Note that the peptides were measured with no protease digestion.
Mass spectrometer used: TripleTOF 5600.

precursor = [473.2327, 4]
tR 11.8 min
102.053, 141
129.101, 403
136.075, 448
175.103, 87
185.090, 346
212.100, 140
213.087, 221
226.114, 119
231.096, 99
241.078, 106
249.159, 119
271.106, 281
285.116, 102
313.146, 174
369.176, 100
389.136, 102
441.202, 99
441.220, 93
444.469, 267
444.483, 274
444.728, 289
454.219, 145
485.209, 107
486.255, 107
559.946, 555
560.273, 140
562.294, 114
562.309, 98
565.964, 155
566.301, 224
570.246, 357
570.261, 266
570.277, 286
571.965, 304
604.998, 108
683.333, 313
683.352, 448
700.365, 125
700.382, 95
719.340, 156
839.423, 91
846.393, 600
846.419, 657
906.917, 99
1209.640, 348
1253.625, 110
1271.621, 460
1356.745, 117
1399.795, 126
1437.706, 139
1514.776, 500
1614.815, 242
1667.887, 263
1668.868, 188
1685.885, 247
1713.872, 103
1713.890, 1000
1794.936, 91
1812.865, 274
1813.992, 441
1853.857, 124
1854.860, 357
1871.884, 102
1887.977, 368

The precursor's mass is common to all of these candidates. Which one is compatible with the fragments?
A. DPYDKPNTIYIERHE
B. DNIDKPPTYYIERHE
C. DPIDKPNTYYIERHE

DPYDKPNTIYIERHE, listed as A. Series b and y, matched ions: 11 for A, 6 for B and 9 for C.

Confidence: 99%
Labelled peaks:
* 285.116 = y2
* 441.220 = y3
* 570.261 = y4
* 683.352 = y5
* 846.419 = y6
* 1271.621 = y10
* 700.365 = y11++
* 1514.776 = y12
* 839.423 = y13++
* 559.946 = y13+++
* 444.469 = y14++++
* 213.087 = b2
* 1253.625 = y10-H2O
* 185.090 = a2
* 313.146 = internal PNT
* 562.294 = internal YIER
* 102.053 = Imm-E
* 136.075 = Imm-Y
* 560.273 = y13+++ iso1